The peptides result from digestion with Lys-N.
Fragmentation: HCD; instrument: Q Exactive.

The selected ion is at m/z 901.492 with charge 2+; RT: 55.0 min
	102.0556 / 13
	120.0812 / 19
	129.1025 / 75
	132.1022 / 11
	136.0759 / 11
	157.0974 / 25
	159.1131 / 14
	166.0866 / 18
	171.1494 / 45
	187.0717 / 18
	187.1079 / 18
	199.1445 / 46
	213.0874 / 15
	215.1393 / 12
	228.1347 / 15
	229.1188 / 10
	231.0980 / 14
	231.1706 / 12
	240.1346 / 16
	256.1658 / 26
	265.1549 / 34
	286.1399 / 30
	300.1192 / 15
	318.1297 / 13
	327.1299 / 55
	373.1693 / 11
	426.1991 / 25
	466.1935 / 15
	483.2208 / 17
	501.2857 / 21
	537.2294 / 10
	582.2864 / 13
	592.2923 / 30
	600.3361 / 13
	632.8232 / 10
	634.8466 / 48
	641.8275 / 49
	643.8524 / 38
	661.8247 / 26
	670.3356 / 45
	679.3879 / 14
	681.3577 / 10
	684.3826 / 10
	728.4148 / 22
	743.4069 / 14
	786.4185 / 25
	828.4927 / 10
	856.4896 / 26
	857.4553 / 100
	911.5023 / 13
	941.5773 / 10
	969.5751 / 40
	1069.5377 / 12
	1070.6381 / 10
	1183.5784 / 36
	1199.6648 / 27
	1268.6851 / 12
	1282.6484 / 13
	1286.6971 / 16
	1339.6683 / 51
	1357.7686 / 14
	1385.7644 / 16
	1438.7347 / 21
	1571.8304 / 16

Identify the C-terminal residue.
Phenylalanine (F)

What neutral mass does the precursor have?
The neutral mass is 1800.969 Da, from (m/z − 1.00728) × 2.

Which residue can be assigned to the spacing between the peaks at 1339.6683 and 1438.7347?
The difference is 99.0664, which corresponds to valine (V), residue mass 99.0684.

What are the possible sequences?
1) KGMALNLEPDNVGVVVF (90%)

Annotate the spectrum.
E immonium 102.06; F immonium 120.08; y1 166.09; internal VGV 256.17; y2 265.15; internal PDN 327.13; internal PDNV 426.20; internal PDNVG 483.22; b5 501.29; internal PDNVGV 582.29; b11++ 592.29; b12-H2O++ 632.82; b12++ 641.83; b13-NH3++ 661.82; b13++ 670.34; b7 728.41; b8 857.46; b10 1069.54; b11 1183.58; b12 1282.65; b13 1339.67; b14 1438.73

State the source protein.
AAA domain-containing protein (A0A1I8GVT8), residues 1609 to 1625; number of other genes with the same peptide: 6.